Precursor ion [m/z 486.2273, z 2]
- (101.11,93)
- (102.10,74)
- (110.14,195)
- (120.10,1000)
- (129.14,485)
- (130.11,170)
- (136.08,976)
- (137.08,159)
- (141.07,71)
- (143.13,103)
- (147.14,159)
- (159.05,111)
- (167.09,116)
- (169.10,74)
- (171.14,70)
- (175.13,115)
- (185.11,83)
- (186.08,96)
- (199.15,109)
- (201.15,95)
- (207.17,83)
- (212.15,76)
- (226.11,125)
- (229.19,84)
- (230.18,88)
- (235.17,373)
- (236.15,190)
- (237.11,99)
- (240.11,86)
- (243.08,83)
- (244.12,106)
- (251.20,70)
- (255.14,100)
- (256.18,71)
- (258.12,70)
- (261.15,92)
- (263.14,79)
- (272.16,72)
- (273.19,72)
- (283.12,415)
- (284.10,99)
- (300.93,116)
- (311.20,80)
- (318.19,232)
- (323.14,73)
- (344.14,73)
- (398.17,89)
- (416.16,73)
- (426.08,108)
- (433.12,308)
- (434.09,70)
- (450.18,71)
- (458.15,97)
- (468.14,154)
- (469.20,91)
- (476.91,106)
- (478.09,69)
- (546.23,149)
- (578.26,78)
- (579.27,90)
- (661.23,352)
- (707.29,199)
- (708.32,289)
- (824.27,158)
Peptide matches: {"FYDIN(deam)GNK": "99%"}
Modified residues: deamidation on N5; Theoretical neutral mass: 970.4396 Da; Error: +0.4 ppm; Precursor neutral mass: 970.440 Da; Residues the ladder does not order: none
Fragment annotation: 129.14 is y1-H2O | 136.08 is imm(Y) | 147.14 is y1 | 243.08 is y2-H2O | 261.15 is y2 | 283.12 is a2 | 311.20 is b2 | 318.19 is y3 | 398.17 is a3 | 416.16 is y4-NH3 | 426.08 is b3 | 433.12 is y4 | 434.09 is y4 13C | 546.23 is y5 | 661.23 is y6 | 824.27 is y7

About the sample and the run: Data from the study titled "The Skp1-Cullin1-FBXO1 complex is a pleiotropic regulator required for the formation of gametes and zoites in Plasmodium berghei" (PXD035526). Origin (species): Plasmodium berghei anka. Sample details: strain: ANKA; extract: anti-HA co-immunoprecipitation. Expect fragment mass errors of up to 0.5 m/z.